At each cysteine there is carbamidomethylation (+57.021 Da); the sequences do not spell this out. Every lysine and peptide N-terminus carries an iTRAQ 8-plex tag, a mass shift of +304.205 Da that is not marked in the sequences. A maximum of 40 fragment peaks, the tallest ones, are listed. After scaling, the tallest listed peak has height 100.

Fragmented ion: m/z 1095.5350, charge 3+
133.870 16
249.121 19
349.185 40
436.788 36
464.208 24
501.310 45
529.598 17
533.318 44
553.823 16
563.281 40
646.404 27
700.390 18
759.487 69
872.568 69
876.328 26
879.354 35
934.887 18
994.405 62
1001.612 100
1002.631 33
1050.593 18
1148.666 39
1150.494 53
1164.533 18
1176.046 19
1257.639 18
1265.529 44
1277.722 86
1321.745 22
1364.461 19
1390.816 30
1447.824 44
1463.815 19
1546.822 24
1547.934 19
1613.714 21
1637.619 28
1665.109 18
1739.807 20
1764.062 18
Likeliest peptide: IDLLLEFELGVTGGEEDGVDNSDVDSSR
How sure: 99%
PTMs: only the fixed ones
Molecular formula: C132[13C]7H222N35[15N]O55
Calculated monoisotopic mass: 3283.5886 Da
Precursor mass error: -1.7 ppm
Share of listed intensity explained: 60%
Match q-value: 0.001
Precursor neutral mass: 3283.583 Da
Stretches of unproven order: I1-D2, V11-T12, G13-E16, G18-V19, D20-D23, S26-R28
Identified fragments:
- 349.185: y3 +SSR
- 464.208: y4 +D
- 563.281: y5 +V
- 994.405: y9
- 1150.494: y11 +GV
- 1265.529: y12 +D
- 1637.619: y16
- 533.318: b2 +ID
- 646.404: b3 +L
- 759.487: b4 +L
- 872.568: b5 +L
- 1001.612: b6 +E
- 1148.666: b7 +F
- 1277.722: b8 +E
- 1390.816: b9 +L
- 1447.824: b10 +G

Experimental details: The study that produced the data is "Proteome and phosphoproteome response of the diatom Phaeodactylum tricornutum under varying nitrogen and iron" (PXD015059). In terms of species, the sample is from Phaeodactylum tricornutum. Conditions of this sample: material: cells. Enzyme: trypsin. The instrument was LTQ Orbitrap Velos.